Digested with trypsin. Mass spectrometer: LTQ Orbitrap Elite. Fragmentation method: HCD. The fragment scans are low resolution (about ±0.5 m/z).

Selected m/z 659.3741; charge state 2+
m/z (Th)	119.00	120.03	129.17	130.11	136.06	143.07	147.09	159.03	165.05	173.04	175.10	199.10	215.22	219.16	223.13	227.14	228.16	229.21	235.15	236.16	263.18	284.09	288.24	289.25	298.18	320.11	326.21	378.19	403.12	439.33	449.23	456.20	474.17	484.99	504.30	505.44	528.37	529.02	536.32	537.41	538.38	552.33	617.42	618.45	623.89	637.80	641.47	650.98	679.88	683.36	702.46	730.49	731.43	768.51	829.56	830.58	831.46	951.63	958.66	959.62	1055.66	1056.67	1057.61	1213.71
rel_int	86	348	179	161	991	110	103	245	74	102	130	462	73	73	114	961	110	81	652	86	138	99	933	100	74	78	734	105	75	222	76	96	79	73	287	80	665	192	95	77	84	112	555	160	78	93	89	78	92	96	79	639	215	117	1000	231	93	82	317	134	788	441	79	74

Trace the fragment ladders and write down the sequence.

The precursor has m/z 659.3741 and charge 2+, which gives a neutral mass of 1316.734 Da.

Reading the y ions from the C-terminus, with water plus a proton (19.018) as the start:
y1 175.10: +156.08 = R
y2 288.24: +113.14 = L/I
y3 403.12: +114.88 = D
y4 504.30: +101.18 = T
y5 617.42: +113.12 = L/I
y6 730.49: +113.07 = L/I
y7 829.56: +99.07 = V
y8 958.66: +129.10 = E
y9 1055.66: +97.00 = P
From: last y ion; to: whole peptide (MH+); difference: 262.08 = maybe D + F, or D + M(+15.99), or M + M, or V + Y; order not shown

The steps fix {262.08}PEVLLTDLR, where a mass stands for residues that they leave open. Leu and Ile weigh the same, so both are written L.

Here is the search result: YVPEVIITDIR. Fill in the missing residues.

- YV: calculated 262.132, observed 262.08
The peptide's calculated mass is 1316.734 Da.

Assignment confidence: 99%
What each peak is: {"175.10": "y1", "288.24": "y2", "403.12": "y3", "504.30": "y4", "617.42": "y5", "730.49": "y6", "829.56": "y7", "958.66": "y8", "1055.66": "y9", "528.37": "y9^2", "263.18": "b2", "683.36": "b6-18", "235.15": "a2", "505.44": "y4 M+1", "618.45": "y5 M+1", "731.43": "y6 M+1", "830.58": "y7 M+1", "959.62": "y8 M+1", "1056.67": "y9 M+1"}